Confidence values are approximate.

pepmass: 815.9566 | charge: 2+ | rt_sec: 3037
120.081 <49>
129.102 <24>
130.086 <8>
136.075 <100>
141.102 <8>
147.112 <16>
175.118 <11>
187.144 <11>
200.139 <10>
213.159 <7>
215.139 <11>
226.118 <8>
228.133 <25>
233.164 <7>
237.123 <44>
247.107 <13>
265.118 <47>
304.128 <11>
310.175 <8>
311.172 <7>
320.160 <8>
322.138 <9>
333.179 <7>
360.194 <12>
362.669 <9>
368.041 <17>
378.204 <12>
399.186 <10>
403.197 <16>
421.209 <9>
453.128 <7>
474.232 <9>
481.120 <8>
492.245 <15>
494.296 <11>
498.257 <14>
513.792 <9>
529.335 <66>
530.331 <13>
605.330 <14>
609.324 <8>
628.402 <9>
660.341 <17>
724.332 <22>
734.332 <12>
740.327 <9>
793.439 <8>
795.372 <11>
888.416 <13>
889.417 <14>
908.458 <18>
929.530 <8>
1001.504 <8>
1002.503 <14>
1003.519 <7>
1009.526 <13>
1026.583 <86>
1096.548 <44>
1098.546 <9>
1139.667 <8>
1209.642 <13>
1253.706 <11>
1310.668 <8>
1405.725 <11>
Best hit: TYLNLPSDVVPATLK 0.99
Calculated mass: 1629.8978 Da
Precursor mass error: +0.5 ppm
Explained intensity: 55%
Bond coverage: 8 of 14
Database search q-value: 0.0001
Precursor neutral mass: 1629.899 Da
What each peak is: 129.102 is y1-H2O, 130.086 is y1-NH3, 136.075 is imm. Y, 147.112 is y1, 187.144 is int(TL-CO), 200.139 is int(LN-CO), 215.139 is int(TL), 228.133 is int(LN), 237.123 is a2, 247.107 is b2-H2O, 265.118 is b2, 360.194 is b3-H2O, 378.204 is b3, 399.186 is int(PSDV), 474.232 is b4-H2O, 492.245 is b4, 498.257 is int(PSDVV), 513.792 is y10++, 529.335 is y5, 605.330 is b5, 628.402 is y6, 929.530 is y9, 1026.583 is y10, 1139.667 is y11, 1253.706 is y12
Probably mixed in: VGYTISTDALDALYK (2+), giving 310.175 is y2, 320.160 is b3, 421.209 is b4, 494.296 is y4, 609.324 is y5, 1009.526 is y9, 1096.548 is y10, 1209.642 is y11

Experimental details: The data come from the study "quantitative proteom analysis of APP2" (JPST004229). Biological source: Arabidopsis thaliana. Digestion: trypsin. Which instrument and fragmentation? Orbitrap Exploris 480 and HCD.